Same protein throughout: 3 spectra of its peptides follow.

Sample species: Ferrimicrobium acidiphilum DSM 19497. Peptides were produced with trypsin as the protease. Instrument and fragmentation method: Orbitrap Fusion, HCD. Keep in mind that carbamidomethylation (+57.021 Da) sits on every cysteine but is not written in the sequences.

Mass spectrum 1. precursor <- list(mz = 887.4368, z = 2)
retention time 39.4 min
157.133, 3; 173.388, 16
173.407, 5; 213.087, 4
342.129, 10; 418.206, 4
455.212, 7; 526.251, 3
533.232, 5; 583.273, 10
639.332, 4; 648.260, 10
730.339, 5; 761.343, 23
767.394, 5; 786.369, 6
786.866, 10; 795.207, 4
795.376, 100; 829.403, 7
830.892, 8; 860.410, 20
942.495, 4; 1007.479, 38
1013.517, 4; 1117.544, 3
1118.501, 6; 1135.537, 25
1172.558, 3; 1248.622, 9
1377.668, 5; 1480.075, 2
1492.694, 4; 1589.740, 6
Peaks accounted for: 795.376 = y14++, 1007.479 = y9, 1135.537 = y10, 761.343 = y7, 860.410 = y8, 786.866 = y14-NH3++, 648.260 = y6, 342.129 = internal PDQ[Deamidated], 583.273 = internal PDQ[Deamidated]LQ, 1248.622 = y11, 830.892 = y15++, 455.212 = internal PDQ[Deamidated]L, 786.369 = y14-H2O++, 1589.740 = y14, 1118.501 = y10-NH3, 533.232 = y5, 730.339 = internal PDQ[Deamidated]LQF, 767.394 = b7, 1377.668 = y12, 213.087 = internal PD, 418.206 = y4, 639.332 = b6, 1492.694 = y13, 526.251 = b5, 157.133 = a2
Proposed sequence: LAPDQ[Deamidated]LQFVIDDAGDR [very strong]

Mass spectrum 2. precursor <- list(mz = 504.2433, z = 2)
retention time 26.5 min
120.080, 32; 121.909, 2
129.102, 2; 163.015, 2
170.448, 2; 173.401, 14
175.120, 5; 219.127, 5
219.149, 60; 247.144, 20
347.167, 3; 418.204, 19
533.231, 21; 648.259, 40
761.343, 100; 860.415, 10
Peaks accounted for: 761.343 = y7, 219.149 = a2, 648.259 = y6, 120.080 = F immonium, 533.231 = y5, 247.144 = b2, 418.204 = y4, 860.415 = y8, 175.120 = y1, 347.167 = y3
Proposed sequence: FVIDDAGDR [very strong]

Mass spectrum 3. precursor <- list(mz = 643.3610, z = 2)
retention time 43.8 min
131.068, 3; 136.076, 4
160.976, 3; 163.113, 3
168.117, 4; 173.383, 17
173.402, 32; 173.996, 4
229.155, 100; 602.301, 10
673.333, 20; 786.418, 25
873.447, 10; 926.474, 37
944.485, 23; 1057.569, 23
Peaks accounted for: 229.155 = y2, 926.474 = b9-H2O, 786.418 = b7, 1057.569 = b10, 944.485 = b9, 673.333 = b6, 873.447 = b8, 136.076 = Y immonium
Proposed sequence: STYLHAISALPL [very strong]

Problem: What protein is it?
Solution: Long-chain-fatty-acid--CoA ligase (FEAC_23600, A0A0D8FRX7).

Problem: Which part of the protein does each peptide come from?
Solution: LAPDQLQFVIDDAGDR (99-114), FVIDDAGDR (106-114), STYLHAISALPL (206-217).

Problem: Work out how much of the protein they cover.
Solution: 28 of 557 amino acid residues (5%).